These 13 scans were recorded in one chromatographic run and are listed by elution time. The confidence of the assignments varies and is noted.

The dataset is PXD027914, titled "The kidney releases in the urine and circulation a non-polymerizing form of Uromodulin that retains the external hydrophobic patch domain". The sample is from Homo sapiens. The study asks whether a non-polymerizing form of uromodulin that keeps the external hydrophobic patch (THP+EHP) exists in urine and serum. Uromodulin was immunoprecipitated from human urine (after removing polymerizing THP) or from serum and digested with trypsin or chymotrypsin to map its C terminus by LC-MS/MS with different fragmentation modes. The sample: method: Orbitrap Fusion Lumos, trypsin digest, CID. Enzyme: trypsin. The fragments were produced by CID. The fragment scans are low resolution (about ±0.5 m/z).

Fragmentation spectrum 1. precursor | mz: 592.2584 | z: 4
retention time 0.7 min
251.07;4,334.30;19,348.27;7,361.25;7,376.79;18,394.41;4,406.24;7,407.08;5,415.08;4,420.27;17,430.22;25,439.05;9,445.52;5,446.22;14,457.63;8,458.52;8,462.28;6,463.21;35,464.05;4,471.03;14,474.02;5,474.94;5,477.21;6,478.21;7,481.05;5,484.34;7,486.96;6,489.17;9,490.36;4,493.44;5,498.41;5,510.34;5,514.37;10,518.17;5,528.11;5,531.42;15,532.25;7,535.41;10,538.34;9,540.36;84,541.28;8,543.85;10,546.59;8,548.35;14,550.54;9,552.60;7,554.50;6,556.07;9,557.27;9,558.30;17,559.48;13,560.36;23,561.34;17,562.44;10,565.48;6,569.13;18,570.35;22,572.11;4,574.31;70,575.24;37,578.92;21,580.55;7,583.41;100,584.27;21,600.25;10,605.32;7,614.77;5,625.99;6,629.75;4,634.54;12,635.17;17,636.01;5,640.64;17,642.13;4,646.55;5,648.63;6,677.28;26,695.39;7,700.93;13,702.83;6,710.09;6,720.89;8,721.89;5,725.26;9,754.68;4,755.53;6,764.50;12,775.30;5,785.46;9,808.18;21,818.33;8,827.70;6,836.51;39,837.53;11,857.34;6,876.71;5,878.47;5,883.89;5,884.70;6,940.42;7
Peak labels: {"y4": 406.24, "y5 +G": 463.21, "y6 +H": 600.25, "y8 +GQ": 785.46, "y16²⁺": 764.50, "y17²⁺ +S": 808.18, "y18²⁺ +G": 836.51, "b4": 430.22, "b5 +Q": 558.30, "b6 +H": 695.39, "b7²⁺ +G": 376.79, "b8²⁺ +S": 420.27, "b5-H2O": 540.36, "b15-H2O²⁺": 700.93, "y14²⁺ or b6-H2O": 677.28, "y5 13C": 464.05, "b5-H2O 13C": 541.28}
Sequence: SRGEQHGSSSGSSSSYGQHGSGSR - firm

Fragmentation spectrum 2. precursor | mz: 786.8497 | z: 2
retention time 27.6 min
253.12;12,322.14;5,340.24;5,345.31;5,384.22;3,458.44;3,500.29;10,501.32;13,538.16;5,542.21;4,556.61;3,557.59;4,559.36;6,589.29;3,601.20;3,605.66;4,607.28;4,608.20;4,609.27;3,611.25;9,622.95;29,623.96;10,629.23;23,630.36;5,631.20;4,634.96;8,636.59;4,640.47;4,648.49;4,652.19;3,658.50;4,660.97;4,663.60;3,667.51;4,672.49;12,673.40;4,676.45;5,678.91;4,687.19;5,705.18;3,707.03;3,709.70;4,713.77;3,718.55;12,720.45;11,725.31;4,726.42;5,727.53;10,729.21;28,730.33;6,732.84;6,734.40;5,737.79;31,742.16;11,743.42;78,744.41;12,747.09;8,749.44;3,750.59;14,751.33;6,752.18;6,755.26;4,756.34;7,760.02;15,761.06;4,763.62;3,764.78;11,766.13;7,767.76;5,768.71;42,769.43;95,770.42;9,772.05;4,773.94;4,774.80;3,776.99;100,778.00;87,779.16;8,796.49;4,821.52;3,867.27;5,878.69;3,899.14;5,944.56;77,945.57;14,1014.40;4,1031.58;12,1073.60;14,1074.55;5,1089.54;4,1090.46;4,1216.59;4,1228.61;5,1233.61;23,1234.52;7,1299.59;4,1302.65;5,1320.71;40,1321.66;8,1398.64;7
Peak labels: {"y3 +AVR": 345.31, "y4 +L": 458.44, "y5 +T": 559.36, "y8 +PC[+57.0215]Q": 944.56, "y9 +E": 1073.60, "y10 +C[+57.0215]": 1233.61, "y11 +S": 1320.71, "b2 +N[+0.9840]H": 253.12, "b3 +S": 340.24, "b4 +C[+57.0215]": 500.29, "b5 +E": 629.23, "b6 +P": 726.42, "b8 +C[+57.0215]Q": 1014.40, "b10 +TL": 1228.61, "b11 +A": 1299.59, "b12 +V": 1398.64, "y10-NH3": 1216.59, "y11-H2O": 1302.65, "y12-H2O²⁺": 720.45, "b3-H2O": 322.14, "b5-H2O": 611.25, "a5": 601.20, "b5 13C": 630.36, "y8 13C": 945.57, "y9 13C": 1074.55, "y10 13C": 1234.52, "y11 13C": 1321.66}
Sequence: N[+0.9840]HSC[+57.0215]EPC[+57.0215]QTLAVR - firm

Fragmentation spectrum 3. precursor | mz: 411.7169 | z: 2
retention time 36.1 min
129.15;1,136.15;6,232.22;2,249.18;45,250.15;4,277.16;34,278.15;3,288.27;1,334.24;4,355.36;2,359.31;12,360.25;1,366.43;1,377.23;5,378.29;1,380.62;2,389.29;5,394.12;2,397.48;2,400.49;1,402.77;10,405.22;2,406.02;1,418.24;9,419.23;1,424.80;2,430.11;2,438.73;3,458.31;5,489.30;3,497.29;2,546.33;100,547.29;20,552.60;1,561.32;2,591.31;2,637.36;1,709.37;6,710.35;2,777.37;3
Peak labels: {"y2 +GR": 232.22, "y3 +W": 418.24, "y4 +A": 489.30, "y5 +G": 546.33, "y6 +Y": 709.37, "b2 +LY": 277.16, "b3 +G": 334.24, "b4 +A": 405.22, "b5 +W": 591.31, "a2": 249.18, "a4": 377.23, "precursor-H2O²⁺": 402.77, "imm. Y": 136.15, "y3 13C": 419.23, "y5 13C": 547.29, "y6 13C": 710.35}
Sequence: LYGAWGR - firm

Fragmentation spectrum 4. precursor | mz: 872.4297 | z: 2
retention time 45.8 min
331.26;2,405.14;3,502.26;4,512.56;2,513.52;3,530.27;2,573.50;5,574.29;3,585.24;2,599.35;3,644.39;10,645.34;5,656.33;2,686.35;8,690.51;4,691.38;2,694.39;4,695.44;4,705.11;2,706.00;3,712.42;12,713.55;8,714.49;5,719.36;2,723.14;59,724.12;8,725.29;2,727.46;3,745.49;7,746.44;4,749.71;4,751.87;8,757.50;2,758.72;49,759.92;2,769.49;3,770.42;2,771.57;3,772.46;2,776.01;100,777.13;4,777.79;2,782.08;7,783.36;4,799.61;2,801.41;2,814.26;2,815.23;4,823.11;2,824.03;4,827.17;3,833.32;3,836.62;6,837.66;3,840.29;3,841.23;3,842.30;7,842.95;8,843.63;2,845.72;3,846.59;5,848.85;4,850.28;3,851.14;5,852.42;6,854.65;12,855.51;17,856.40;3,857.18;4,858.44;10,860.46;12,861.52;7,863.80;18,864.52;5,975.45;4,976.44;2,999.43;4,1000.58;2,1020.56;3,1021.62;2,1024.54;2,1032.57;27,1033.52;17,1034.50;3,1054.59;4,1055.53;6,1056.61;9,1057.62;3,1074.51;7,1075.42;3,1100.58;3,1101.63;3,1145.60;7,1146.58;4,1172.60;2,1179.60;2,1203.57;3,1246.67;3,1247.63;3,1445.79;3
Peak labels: {"y4": 502.26, "y6 +AA": 644.39, "y7 +T": 745.49, "y8 +N[+0.9840]": 860.46, "y9 +D": 975.45, "y10 +G": 1032.57, "y11 +L": 1145.60, "y12 +T": 1246.67, "y14²⁺ +PT": 723.14, "y15²⁺ +A": 758.72, "b6": 599.35, "b7 +L": 712.42, "b8 +G": 769.49, "b10 +DN[+0.9840]": 999.43, "b11 +T": 1100.58, "y7-H2O": 727.46, "b7-H2O": 694.39, "precursor-H2O²⁺": 863.80, "y6 13C": 645.34, "y7 13C": 746.44, "y8 13C": 861.52, "y9 13C": 976.44, "b10 13C": 1000.58, "y10 13C": 1033.52, "y11 13C": 1146.58, "y12 13C": 1247.63}
Sequence: VEAPTTLGDN[+0.9840]TAANNVR - firm

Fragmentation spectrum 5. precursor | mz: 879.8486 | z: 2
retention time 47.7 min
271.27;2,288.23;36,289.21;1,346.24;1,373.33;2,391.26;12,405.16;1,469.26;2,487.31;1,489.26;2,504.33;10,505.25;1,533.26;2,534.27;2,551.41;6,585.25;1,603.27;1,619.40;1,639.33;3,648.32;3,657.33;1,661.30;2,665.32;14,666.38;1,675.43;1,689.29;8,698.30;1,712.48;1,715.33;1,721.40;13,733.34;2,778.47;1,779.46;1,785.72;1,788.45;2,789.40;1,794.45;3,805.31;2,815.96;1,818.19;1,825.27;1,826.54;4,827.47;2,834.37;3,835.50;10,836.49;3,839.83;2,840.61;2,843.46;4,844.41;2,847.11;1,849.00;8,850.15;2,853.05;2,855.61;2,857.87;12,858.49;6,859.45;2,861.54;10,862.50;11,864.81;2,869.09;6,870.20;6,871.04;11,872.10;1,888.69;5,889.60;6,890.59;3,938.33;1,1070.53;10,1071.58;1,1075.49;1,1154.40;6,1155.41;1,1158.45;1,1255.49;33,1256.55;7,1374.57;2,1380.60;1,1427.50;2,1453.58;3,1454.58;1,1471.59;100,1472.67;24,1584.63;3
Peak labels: nothing assigned
Sequence: no peptide assigned

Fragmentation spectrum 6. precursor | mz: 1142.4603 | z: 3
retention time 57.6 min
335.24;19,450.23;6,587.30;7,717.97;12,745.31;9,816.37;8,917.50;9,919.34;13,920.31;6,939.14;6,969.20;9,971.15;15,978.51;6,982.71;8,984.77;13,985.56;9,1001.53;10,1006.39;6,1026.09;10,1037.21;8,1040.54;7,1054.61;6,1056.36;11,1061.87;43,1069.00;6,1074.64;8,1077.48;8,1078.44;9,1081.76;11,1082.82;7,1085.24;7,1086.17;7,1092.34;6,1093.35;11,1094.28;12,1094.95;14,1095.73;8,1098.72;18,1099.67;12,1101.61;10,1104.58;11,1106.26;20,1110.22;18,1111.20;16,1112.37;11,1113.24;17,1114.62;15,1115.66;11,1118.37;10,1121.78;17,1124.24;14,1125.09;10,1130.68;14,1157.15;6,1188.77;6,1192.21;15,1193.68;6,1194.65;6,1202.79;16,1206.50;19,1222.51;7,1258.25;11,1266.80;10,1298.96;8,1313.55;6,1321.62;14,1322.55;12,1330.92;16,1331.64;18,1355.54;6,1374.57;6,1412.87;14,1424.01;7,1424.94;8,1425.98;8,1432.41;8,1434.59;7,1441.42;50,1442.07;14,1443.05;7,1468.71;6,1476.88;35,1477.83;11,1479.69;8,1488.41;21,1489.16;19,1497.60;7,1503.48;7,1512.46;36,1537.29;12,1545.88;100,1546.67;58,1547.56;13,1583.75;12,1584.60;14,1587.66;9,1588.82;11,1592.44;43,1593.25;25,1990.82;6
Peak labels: {"y2 +C[+57.0215]R": 335.24, "y3 +N[+0.9840]": 450.23, "y4 +H": 587.30, "y6 +GT": 745.31, "y7 +A": 816.37, "y8 +T": 917.50, "y9 +C[+57.0215]": 1077.48, "y10 +E": 1206.50, "y11 +D": 1321.62, "y12 +I": 1434.59, "y12²⁺": 717.97, "y15²⁺ +C[+57.0215]QD": 919.34, "y16²⁺ +V": 969.20, "y18²⁺ +HN[+0.9840]": 1094.95, "y22²⁺": 1331.64, "y24²⁺ +GY": 1441.42, "y25²⁺ +A": 1476.88, "y26²⁺ +A": 1512.46, "y27²⁺ +C[+57.0215]": 1592.44, "b12": 1374.57, "b14 +N[+0.9840]V": 1588.82, "b16²⁺ +C[+57.0215]Q": 939.14, "b27²⁺": 1545.88, "y21-H2O²⁺": 1258.25, "y27-H2O²⁺": 1583.75, "b19-H2O²⁺": 1101.61, "b26-H2O²⁺": 1479.69, "b27-H2O²⁺": 1537.29, "y11 13C": 1322.55}
Sequence: IQC[+57.0215]AAGYEQSEHN[+0.9840]VC[+57.0215]QDIDEC[+57.0215]TAGTHN[+0.9840]C[+57.0215]R - tentative; alternatively IQC[+57.0215]AAGYEQSEHNVC[+57.0215]QDIDEC[+57.0215]TAGTHN[+0.9840]C[+57.0215]R isolated at M+1 - speculative; alternatively IQC[+57.0215]AAGYEQSEHNVC[+57.0215]Q[+0.9840]DIDEC[+57.0215]TAGTHN[+0.9840]C[+57.0215]R - speculative; alternatively IQC[+57.0215]AAGYEQ[+0.9840]SEHNVC[+57.0215]QDIDEC[+57.0215]TAGTHN[+0.9840]C[+57.0215]R - speculative

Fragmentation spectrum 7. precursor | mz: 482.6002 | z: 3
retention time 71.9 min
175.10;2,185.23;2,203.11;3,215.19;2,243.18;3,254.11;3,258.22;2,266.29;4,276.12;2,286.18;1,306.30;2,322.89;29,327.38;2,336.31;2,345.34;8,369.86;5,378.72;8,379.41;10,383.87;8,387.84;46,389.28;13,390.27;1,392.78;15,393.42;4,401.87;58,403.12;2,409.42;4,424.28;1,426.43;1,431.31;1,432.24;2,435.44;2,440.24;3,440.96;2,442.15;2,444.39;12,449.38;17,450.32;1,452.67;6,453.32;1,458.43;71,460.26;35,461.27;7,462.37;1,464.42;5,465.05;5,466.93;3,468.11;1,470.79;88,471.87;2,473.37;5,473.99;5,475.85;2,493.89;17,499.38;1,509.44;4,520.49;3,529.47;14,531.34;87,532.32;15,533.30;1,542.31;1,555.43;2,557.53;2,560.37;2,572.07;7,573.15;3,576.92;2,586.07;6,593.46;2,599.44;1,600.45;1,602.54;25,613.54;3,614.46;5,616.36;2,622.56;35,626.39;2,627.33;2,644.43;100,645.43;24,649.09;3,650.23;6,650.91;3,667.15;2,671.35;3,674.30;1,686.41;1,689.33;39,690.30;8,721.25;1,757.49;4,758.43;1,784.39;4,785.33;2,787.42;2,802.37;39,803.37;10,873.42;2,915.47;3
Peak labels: {"y3 +LEK": 389.28, "y4 +A": 460.26, "y5 +A": 531.34, "y6 +L": 644.43, "y6²⁺": 322.89, "y7 +I": 757.49, "y7²⁺": 379.41, "y11²⁺": 622.56, "b2 +N[+0.9840]S": 203.11, "b5 +TKQ": 560.37, "b6 +E": 689.33, "b6²⁺": 345.34, "b7 +I": 802.37, "b7²⁺": 401.87, "b8 +L": 915.47, "b8²⁺": 458.43, "b9²⁺ +A": 493.89, "b10²⁺ +A": 529.47, "b6-H2O": 671.35, "b7-H2O": 784.39, "b7-H2O²⁺": 392.78, "b8-H2O²⁺": 449.38, "y3 13C": 390.27, "y4 13C": 461.27, "y6 13C": 645.43, "b6 13C": 690.30, "y7 13C": 758.43, "b7-H2O 13C": 785.33, "b7 13C": 803.37}
Sequence: N[+0.9840]STKQEILAALEK - good; alternatively NSTKQ[+0.9840]EILAALEK - speculative

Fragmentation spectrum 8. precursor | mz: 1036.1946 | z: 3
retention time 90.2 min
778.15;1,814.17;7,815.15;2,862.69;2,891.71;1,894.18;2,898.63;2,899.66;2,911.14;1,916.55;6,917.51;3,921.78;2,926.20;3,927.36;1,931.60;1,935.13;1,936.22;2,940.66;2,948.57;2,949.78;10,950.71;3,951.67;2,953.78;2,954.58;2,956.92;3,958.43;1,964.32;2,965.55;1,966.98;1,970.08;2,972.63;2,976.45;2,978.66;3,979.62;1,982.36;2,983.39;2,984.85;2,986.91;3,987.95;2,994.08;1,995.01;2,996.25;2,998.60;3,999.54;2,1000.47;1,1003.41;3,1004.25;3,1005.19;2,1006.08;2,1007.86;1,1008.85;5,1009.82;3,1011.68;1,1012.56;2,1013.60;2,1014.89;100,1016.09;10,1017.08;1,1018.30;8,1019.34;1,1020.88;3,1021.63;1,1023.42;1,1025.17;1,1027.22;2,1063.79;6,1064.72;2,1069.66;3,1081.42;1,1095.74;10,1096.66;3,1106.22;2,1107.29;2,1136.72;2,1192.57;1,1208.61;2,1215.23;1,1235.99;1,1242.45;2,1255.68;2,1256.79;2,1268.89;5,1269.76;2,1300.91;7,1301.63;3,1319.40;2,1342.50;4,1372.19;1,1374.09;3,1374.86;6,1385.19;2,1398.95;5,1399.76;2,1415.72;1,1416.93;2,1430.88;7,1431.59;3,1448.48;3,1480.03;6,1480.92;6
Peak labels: {"y8": 916.55, "y16²⁺": 949.78, "b11": 1208.61, "b19²⁺": 1095.74, "b9-H2O": 976.45, "y8 13C": 917.51}
Sequence: AQYTLM[+15.9949]AQAVDRDTNRPLEPPSEFIVK isolated at M+1 - tentative

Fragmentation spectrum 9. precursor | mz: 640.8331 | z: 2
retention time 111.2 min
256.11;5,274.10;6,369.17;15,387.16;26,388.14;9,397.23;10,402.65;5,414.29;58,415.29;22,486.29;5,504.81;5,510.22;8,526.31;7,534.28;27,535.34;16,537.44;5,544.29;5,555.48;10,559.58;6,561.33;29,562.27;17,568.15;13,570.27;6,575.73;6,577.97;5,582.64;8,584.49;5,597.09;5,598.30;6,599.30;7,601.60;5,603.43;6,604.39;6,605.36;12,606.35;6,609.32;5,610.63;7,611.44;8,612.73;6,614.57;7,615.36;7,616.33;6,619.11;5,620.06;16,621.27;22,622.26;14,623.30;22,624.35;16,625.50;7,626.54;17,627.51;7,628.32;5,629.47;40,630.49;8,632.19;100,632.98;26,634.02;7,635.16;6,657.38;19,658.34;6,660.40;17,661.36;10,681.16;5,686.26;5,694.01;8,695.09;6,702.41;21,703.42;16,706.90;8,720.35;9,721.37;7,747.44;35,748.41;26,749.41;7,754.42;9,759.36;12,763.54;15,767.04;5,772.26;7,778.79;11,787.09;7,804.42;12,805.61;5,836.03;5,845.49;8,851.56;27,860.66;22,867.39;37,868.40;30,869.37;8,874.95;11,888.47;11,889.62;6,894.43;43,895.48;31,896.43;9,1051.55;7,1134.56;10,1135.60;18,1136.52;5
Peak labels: {"y4": 414.29, "y5 +M[+15.9949]": 561.33, "y6 +V": 660.40, "y7 +S": 747.44, "y8 +F": 894.43, "b2 +[+43.0058]-ET": 274.10, "b3 +L": 387.16, "b4 +F": 534.28, "b5 +S": 621.27, "b6 +V": 720.35, "b7 +M[+15.9949]": 867.39, "b10 +PGL": 1134.56, "y4-NH3": 397.23, "y5-NH3": 544.29, "b2-H2O": 256.11, "b3-H2O": 369.17, "b6-H2O": 702.41, "precursor-H2O²⁺": 632.19, "b3 13C": 388.14, "y4 13C": 415.29, "y8 13C": 895.48}
Sequence: [+43.0058]-ETLFSVM[+15.9949]PGLK - good

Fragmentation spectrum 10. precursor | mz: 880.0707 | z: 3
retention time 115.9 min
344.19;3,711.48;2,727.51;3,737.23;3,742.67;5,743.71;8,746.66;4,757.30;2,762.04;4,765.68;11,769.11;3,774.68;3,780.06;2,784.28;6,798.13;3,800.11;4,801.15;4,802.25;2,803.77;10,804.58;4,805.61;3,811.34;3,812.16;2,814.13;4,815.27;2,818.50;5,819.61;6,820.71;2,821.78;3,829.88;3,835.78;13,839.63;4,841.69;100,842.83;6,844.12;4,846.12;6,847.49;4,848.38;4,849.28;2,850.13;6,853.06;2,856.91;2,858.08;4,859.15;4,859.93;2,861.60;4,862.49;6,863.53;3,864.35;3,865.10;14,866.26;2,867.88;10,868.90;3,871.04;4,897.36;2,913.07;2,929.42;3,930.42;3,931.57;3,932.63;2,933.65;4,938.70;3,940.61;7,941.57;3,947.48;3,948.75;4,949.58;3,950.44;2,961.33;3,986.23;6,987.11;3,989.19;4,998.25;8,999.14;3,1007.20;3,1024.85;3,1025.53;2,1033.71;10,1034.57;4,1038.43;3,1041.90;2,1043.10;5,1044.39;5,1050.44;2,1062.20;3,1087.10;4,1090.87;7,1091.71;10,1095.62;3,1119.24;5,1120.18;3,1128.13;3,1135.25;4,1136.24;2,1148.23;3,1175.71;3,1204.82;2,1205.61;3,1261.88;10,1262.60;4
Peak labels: {"y9": 947.48, "y20³⁺": 765.68, "y21³⁺ +D": 803.77, "b3 +LDD": 344.19, "b22²⁺": 1261.88, "b22³⁺": 841.69, "b22-H2O³⁺ or b22-NH3³⁺": 835.78, "y18²⁺ or b17-H2O²⁺": 998.25}
Sequence: LDDLWEDITHSLHDQGHSHLGDP isolated at M+1 - firm

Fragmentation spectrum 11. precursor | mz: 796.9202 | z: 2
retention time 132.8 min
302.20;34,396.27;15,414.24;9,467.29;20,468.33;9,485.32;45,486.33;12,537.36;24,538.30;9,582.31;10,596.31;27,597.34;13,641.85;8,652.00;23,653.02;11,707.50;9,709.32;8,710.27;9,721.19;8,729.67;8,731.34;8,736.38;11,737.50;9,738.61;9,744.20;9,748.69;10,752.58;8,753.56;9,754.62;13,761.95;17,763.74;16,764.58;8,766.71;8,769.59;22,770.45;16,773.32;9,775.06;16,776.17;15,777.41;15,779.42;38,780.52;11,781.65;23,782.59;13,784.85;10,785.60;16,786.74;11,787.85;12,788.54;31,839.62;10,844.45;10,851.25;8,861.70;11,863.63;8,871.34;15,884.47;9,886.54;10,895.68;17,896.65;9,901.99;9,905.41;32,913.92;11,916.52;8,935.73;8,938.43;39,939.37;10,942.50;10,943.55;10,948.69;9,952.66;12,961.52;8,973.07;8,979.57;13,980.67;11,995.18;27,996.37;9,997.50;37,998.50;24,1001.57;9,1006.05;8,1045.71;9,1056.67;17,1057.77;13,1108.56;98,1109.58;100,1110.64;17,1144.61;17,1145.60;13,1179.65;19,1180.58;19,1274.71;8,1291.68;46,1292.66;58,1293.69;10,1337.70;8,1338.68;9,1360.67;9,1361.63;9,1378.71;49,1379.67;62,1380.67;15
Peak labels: {"y3 +SPV": 302.20, "y5 +FF": 596.31, "y6 +I": 709.32, "y10": 1108.56, "y11 +A": 1179.65, "y13 +SA": 1337.70, "b5": 414.24, "b6 +A": 485.32, "b7 +P": 582.31, "b10 +SQS": 884.47, "b11 +I": 997.50, "b12 +F": 1144.61, "b13 +F": 1291.68, "b14 +S": 1378.71, "b5-H2O": 396.27, "b6-H2O": 467.29, "b11-H2O": 979.57, "b14-H2O": 1360.67, "b9-H2O or y7-NH3": 779.42, "precursor-H2O²⁺": 787.85, "b6 13C": 486.33, "y5 13C": 597.34, "b11 13C": 998.50, "b12 13C": 1145.60}
Sequence: ALASAAPSQSIFFSPV - firm

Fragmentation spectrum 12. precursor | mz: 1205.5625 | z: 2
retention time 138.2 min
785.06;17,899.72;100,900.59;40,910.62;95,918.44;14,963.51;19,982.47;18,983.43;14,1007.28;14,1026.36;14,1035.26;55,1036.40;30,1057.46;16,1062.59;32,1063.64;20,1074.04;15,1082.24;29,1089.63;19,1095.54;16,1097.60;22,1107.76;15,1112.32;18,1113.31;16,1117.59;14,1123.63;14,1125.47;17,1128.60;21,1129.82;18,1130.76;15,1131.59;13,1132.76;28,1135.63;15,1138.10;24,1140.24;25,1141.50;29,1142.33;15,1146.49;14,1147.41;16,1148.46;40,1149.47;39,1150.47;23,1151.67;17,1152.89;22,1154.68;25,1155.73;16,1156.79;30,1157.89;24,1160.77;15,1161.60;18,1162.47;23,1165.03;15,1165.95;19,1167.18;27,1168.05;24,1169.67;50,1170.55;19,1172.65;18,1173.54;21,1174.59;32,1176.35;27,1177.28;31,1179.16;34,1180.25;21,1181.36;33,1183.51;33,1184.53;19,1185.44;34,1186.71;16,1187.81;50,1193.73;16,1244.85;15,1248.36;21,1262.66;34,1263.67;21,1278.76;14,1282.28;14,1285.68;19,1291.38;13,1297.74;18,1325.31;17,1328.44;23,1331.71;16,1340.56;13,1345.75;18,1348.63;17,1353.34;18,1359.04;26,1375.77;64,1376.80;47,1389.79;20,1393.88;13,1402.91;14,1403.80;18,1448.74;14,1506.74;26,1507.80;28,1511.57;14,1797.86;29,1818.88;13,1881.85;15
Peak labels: {"y10": 1148.46, "y12 +SL": 1348.63, "b9": 963.51, "b10 +V": 1062.59, "b12 +SL": 1262.66, "b13 +I": 1375.77, "b14 +M": 1506.74, "y9 or b20²⁺": 1035.26, "b10 13C": 1063.64, "b12 13C": 1263.67, "b13 13C": 1376.80, "b14 13C": 1507.80}
Sequence: STGKPTLYN[+0.9840]VSLIMSDTASTC[+57.0215]Y - fair

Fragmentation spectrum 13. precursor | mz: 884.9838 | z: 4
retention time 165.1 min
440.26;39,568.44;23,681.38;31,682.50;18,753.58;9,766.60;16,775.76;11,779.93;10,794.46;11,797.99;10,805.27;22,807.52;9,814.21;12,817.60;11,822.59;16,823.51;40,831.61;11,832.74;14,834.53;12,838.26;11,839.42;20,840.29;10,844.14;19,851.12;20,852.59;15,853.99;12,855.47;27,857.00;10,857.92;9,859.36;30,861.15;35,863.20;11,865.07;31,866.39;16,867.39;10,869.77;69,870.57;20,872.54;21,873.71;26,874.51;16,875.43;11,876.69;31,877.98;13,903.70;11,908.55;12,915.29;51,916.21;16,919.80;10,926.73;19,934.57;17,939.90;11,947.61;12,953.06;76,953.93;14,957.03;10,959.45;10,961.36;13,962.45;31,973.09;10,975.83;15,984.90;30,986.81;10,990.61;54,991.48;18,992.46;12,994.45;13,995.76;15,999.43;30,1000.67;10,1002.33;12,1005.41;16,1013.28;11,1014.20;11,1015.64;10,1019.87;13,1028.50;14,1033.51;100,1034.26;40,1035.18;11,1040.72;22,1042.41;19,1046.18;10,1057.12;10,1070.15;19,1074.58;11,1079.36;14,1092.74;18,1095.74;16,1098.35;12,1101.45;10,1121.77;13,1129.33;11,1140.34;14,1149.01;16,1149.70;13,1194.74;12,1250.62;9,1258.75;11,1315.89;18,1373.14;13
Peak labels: nothing assigned
Sequence: none found